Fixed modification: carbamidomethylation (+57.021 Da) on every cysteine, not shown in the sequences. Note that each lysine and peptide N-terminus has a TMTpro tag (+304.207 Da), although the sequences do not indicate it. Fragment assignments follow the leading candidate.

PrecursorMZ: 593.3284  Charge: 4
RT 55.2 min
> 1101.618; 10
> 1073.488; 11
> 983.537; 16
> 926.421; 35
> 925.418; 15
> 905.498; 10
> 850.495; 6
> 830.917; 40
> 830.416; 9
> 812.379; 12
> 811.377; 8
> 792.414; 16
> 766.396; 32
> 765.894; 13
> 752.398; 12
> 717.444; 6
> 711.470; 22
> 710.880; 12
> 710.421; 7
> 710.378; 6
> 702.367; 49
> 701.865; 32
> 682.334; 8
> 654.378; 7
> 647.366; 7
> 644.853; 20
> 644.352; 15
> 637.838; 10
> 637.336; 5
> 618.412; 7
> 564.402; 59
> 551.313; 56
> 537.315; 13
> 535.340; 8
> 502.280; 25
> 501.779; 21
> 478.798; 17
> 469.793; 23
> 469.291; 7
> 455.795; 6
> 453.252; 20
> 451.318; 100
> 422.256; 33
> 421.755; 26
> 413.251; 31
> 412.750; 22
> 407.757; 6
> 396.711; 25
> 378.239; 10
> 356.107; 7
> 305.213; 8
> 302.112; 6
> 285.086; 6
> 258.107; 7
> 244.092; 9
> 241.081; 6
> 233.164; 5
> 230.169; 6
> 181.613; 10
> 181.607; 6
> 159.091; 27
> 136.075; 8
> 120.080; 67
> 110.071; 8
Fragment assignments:
- y1, 451.318
- y2, 564.402
- y3, 711.470
- b4, 792.414
- b4^2+, 396.711
- b5, 905.498
- b5^2+, 453.252
- b6^2+, 501.779
- b7, 1101.618
- b7^2+, 551.313
- b8^2+, 644.352
- b9^2+, 701.865
- b10^2+, 765.894
- b11^2+, 830.416
- DQ internal, 244.092
- QE internal, 258.107
- WD internal, 302.112
- imm(F), 120.080
- imm(W), 159.091
- tag ion, 305.213
- b6^2+ 13C, 502.280
- b8^2+ 13C, 644.853
- b9^2+ 13C, 702.367
Candidates, best first:
#1 RTDDIPVWDQEFLK	very high
Modified residues: only the fixed ones
Calculated mass: 2369.2876 Da
Precursor error: -1.3 ppm
Intensity explained: 54%
Cleavages seen: 10 of 13
Source protein: S-phase kinase-associated protein 1 (SKP1, P63208)
Protein positions: 81-94
Protein's organism: Homo sapiens

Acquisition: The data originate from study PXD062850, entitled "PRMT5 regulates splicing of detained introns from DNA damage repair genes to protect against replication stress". Origin (species): Homo sapiens. Conditions of this sample: material: Merkel cell carcinoma cells. Cleavage enzyme: trypsin. The measurements used Orbitrap Eclipse as the mass spectrometer and HCD for fragmentation.